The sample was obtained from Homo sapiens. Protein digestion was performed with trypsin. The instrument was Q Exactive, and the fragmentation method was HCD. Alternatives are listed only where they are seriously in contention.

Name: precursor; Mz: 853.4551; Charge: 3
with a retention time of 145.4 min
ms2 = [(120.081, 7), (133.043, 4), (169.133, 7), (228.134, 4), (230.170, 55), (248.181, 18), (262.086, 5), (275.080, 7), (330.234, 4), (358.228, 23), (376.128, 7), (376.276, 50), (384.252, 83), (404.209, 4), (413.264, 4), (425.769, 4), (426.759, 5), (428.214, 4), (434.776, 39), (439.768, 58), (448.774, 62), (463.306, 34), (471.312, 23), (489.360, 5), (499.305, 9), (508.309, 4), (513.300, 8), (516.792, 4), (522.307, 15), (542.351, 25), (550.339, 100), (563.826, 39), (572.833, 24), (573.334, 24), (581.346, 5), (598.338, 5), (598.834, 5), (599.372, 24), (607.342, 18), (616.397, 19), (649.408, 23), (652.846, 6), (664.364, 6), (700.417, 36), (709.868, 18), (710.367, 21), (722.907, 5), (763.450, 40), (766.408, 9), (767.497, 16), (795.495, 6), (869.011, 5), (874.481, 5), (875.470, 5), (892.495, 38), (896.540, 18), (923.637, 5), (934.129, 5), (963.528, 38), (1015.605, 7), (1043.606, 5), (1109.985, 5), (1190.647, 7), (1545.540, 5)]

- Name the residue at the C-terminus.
  Lysine [K].

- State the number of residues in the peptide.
  19 residues long.

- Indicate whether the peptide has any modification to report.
  Yes - a TMT 6/10/11-plex tag on the N-terminus, oxidation on M5, carbamidomethylation on C10 and a TMT 6/10/11-plex tag on K19.

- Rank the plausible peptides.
  [TMT6plex]-QLAGM[Oxidation]ITFTC[Carbamidomethyl]NLAENVSSK[TMT6plex] - highly likely, 90%

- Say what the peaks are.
  y3 at 550.339, cleaved tag at 230.170, y1 at 376.276, y5 at 763.450, y6 at 892.495, y7 at 963.528, y2 at 463.306, b3 at 542.351, b4 at 599.372, y4 at 649.408, b1 at 358.228, b2 at 471.312, b7-CH4SO at 896.540, immonium F at 120.081, y9 at 1190.647, int. TC[Carbamidomethyl]N at 376.128, b6-CH4SO at 795.495, y6-H2O at 874.481, b8-CH4SO at 1043.606, y6-NH3 at 875.470, int. NLAE at 428.214, immonium C(cam) at 133.043, a1 at 330.234

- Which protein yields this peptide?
  Conserved oligomeric Golgi complex subunit 4 (COG4, Q9H9E3), residues 93 to 111.

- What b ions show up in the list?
  b1, b2, b3 and b4.

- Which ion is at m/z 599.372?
  What appears at m/z 599.372 is b4, namely the first 4 residues (QLAG), charge 1+.

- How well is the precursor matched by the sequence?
  We calculate m/z 853.4501, so the error is +5.8 ppm.